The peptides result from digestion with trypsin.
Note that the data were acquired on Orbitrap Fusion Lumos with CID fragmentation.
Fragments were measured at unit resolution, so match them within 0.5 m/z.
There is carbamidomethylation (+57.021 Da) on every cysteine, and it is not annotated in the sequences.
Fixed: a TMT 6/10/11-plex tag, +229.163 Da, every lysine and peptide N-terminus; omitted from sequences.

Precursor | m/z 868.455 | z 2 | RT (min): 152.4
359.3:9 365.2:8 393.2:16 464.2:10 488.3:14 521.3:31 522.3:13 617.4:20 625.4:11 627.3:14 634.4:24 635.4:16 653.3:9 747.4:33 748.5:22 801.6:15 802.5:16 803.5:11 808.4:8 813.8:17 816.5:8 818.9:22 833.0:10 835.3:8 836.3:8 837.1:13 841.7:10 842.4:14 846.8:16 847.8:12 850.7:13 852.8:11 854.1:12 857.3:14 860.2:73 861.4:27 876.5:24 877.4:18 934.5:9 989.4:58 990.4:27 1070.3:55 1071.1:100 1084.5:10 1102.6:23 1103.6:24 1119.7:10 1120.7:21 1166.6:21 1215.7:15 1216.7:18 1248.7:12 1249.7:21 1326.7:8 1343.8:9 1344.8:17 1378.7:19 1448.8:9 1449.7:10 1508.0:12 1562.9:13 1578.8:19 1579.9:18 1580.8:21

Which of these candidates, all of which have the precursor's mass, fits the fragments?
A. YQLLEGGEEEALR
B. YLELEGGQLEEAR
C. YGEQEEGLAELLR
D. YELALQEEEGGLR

Which one? A, YQLLEGGEEEALR. Match counts for b and y ions: 17 for A, 9 for B, 4 for C and 5 for D.

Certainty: secure
Annotated peaks:
y3 359.3
a1 365.2
b1 393.2
y4 488.3
b2 521.3
b2 iso1 522.3
y5 or b3-NH3 617.4
b3 634.4
b4 747.4
y8-H2O 842.4
b5 876.5
y9 989.4
y10-H2O 1084.5
y10 or b8-NH3 1102.6
b8 1119.7
y11 1215.7
b9 1248.7
y12-NH3 1326.7
y12 1343.8
b11 1448.8
b11 iso1 1449.7